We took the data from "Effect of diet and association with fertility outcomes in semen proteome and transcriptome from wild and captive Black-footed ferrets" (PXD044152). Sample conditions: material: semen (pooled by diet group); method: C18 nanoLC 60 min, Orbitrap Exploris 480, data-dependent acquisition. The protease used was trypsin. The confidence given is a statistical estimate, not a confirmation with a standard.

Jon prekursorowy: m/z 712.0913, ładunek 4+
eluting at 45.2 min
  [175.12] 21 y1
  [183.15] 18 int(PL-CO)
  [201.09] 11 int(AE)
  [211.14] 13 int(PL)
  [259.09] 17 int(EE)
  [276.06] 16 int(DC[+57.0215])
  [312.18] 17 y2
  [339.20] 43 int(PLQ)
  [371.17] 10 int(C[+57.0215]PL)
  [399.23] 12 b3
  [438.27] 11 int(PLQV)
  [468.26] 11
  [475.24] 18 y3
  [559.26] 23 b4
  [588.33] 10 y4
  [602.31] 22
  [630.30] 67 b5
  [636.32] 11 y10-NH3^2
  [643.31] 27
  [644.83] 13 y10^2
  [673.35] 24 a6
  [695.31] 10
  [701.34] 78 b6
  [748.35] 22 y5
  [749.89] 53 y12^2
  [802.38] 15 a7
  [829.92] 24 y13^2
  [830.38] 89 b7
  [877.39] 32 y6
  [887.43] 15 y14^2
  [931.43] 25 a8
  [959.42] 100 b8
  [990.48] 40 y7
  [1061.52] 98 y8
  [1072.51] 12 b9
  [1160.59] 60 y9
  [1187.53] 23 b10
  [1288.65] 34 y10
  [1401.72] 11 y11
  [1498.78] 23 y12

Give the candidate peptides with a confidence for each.
RLEC[+57.0215]AAEELDC[+57.0215]PLQVALEC[+57.0215]LYHR [0.99]